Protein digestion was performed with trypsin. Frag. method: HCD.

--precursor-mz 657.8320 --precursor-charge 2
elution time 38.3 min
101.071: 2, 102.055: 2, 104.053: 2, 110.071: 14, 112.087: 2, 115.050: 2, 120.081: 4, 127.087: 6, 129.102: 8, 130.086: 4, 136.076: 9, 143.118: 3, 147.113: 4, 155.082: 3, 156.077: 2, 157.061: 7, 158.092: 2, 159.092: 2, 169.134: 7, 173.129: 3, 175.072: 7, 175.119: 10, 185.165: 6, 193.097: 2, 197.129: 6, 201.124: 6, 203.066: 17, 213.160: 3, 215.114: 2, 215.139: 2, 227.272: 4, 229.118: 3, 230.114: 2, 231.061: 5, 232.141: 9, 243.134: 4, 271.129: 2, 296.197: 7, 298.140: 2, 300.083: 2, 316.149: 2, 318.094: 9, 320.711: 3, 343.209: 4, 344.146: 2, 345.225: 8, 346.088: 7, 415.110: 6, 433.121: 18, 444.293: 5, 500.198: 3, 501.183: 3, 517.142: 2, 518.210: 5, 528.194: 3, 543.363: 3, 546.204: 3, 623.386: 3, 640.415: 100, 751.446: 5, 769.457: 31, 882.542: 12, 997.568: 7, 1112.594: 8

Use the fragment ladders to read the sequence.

Precursor: m/z 657.8320; charge: 2+; neutral mass: 1313.649 Da.

Take water plus a proton (19.018) as the start and read the y series from the C-terminus:
y1 175.119: +156.101 = R
y2 232.141: +57.022 = G
y3 345.225: +113.084 = L/I
y4 444.293: +99.068 = V
y5 543.363: +99.070 = V
y6 640.415: +97.052 = P
y7 769.457: +129.042 = E
y8 882.542: +113.085 = L/I
y9 997.568: +115.026 = D
y10 1112.594: +115.026 = D
Mass difference, last y ion to MH+: 202.06 = possibly A + M, or C + V, or D + S

Series: b; read from: N-terminus; start: a proton (1.007):
b2 203.066: +202.059 = possibly A + M, or C + V, or D + S
b3 318.094: +115.028 = D
b4 433.121: +115.027 = D
b5 546.204: +113.083 = L/I

Result: [202.059]DDLEPVVLGR, incomplete where a mass is shown. Leu and Ile weigh the same, so both are written L.

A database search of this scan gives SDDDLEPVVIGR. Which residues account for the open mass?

The gap of 202.059 is SD, calculated 202.059.
The peptide's calculated mass is 1313.646 Da.

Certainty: 99%
What each peak is: E immonium at 102.055 | R-NH3 immonium at 112.087 | y1-NH3 at 158.092 | int PV-CO at 169.134 | a2 at 175.072 | y1 at 175.119 | int VI-CO at 185.165 | int PV at 197.129 | int DL-CO at 201.124 | b2 at 203.066 | int VI at 213.160 | y2-NH3 at 215.114 | int LE-CO at 215.139 | int DL at 229.118 | int DD at 231.061 | y2 at 232.141 | int LE at 243.134 | int PVV at 296.197 | b3-H2O at 300.083 | b3 at 318.094 | y6(2+) at 320.711 | int DDL at 344.146 | y3 at 345.225 | int DDD at 346.088 | b4-H2O at 415.110 | b4 at 433.121 | y4 at 444.293 | a5 at 518.210 | b5-H2O at 528.194 | y5 at 543.363 | b5 at 546.204 | y6-NH3 at 623.386 | y6 at 640.415 | y7-H2O at 751.446 | y7 at 769.457 | y8 at 882.542 | y9 at 997.568 | y10 at 1112.594